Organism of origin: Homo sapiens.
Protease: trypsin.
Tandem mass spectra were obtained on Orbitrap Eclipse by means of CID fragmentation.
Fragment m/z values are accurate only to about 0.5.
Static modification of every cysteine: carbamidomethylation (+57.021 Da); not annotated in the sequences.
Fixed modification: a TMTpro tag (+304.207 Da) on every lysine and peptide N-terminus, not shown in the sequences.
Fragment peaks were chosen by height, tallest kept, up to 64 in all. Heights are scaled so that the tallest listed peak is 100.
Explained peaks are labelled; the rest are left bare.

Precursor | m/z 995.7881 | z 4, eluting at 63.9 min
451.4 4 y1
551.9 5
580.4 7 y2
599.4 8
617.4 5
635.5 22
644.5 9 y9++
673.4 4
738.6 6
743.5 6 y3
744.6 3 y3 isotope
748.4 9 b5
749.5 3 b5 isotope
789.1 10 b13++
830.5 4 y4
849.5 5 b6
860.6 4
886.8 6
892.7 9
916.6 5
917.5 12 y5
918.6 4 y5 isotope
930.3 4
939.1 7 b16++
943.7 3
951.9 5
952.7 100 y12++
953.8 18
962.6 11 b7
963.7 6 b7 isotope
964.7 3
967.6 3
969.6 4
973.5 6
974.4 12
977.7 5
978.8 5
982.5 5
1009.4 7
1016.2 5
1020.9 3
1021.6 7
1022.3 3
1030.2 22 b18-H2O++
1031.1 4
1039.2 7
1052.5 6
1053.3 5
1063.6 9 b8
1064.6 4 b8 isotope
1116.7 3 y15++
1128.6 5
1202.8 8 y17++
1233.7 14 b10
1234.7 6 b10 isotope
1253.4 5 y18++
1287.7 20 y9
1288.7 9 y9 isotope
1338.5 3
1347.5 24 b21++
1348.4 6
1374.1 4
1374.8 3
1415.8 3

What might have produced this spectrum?
ATDGVTLTGINQTGDQSLPSKPSSVSSYEK - very strong

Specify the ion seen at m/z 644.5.
That peak, m/z 644.5, is y9++: the last 9 residues (PSSVSSYEK), charge 2+.

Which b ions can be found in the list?
b5, b6, b7, b8, b10, b13, b16 and b21.